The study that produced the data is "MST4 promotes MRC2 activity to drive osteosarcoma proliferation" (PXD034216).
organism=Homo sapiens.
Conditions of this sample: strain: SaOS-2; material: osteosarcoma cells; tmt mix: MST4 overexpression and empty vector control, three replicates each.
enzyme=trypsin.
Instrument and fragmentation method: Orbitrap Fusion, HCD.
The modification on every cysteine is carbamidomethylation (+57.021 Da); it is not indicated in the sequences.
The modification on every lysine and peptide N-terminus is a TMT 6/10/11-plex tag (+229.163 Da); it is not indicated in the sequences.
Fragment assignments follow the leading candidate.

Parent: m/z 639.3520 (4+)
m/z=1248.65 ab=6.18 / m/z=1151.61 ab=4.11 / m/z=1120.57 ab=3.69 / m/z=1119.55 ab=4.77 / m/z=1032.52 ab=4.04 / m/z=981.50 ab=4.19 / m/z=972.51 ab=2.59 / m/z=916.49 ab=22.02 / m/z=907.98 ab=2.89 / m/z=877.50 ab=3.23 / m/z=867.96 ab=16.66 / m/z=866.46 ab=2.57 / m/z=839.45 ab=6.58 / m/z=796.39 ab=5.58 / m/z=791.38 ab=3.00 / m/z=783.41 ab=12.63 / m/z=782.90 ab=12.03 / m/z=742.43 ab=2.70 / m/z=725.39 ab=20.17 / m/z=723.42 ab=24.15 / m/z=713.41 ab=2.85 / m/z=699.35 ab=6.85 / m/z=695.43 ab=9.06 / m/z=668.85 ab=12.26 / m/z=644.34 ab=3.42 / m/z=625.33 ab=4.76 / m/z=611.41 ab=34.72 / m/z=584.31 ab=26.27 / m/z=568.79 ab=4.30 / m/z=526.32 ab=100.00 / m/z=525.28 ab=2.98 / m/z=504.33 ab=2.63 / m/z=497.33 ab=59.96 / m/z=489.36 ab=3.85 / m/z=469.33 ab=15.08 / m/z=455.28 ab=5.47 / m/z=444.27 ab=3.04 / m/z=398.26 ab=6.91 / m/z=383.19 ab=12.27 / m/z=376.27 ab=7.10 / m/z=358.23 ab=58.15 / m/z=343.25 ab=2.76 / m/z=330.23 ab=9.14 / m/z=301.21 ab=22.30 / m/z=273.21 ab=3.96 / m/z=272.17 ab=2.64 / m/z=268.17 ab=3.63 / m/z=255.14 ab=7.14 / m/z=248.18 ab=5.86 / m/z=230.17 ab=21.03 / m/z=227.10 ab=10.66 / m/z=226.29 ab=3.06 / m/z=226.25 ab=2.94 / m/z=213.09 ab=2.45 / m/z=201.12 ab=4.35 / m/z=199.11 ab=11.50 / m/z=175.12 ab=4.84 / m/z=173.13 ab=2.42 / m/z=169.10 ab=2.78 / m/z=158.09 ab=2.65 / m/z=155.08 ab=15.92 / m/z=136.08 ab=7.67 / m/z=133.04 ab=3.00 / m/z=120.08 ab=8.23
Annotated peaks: y(1) +R (175.12) | y(2) +P (272.17) | y(5) +SPQ (584.31) | y(7) +PD (796.39) | y(9)^2 +PR (525.28) | y(10)^2 +S (568.79) | y(11)^2 +L (625.33) | y(12)^2 +S (668.85) | y(13)^2 +L (725.39) | y(14)^2 +D (782.90) | y(15)^2 +L (839.45) | y(16)^2 +G (867.96) | y(17)^2 +P (916.49) | b(1) +A (301.21) | b(2) +P (398.26) | b(3) +V (497.33) | b(5) +PE (723.42) | b(7) +PG (877.50) | y(1)-17 (158.09) | y(2)-17 (255.14) | y(9)-17 (1032.52) | y(10)-17 (1119.55) | y(17)-17^2 (907.98) | a(1) (273.21) | a(3) (469.33) | a(5) (695.43) | internal PG (155.08) | internal LS-28 (173.13) | internal PE-28 (199.11) | internal LS (201.12) | internal PD (213.09) | internal PE (227.10) | internal PGL (268.17) | internal PGLD (383.19) | whole tag (230.17) | y(14)^2 isotope (783.41)
Possible identities: {"APVPEPGLDLSLSPRPDSPQPR": 0.99}
Theoretical neutral mass: 2553.3754 Da
Matched intensity: 57%
Bond coverage: 16 of 21
Protein match: Protein phosphatase 1 regulatory subunit 35 (PPP1R35, Q8TAP8)
Residues: 35-56
Species: Homo sapiens